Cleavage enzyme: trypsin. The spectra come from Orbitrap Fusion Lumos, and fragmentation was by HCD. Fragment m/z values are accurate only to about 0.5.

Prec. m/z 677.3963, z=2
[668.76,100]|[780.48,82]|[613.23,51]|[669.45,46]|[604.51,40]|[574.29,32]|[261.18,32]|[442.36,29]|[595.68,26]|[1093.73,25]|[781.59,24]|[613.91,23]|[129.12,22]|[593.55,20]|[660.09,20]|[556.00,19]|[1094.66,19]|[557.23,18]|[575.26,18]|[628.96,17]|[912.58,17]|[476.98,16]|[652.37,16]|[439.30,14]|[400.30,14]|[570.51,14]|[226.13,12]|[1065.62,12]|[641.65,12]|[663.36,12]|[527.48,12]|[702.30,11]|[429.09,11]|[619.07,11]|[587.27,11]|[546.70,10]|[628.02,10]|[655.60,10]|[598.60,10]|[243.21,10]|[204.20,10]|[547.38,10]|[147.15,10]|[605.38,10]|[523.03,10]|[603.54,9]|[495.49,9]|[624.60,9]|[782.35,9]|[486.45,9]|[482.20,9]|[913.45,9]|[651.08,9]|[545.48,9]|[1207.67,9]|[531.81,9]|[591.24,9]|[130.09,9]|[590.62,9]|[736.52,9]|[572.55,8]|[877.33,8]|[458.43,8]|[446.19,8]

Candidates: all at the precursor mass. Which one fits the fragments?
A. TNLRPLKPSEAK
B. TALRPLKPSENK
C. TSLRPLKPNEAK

B, sequence TALRPLKPSENK.

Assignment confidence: almost certain, 99%
Peak identities: 147.15 y1 | 261.18 y2 | 574.29 y5 | 702.30 y6 | 912.58 y8 | 442.36 b4 | 652.37 b6 | 780.48 b7 | 1093.73 b10 | 1207.67 b11 | 604.51 b11^2 | 129.12 y1-18 | 243.21 y2-18 | 668.76 prec-18^2 | 781.59 b7 iso1 | 913.45 y8 iso1 | 1094.66 b10 iso1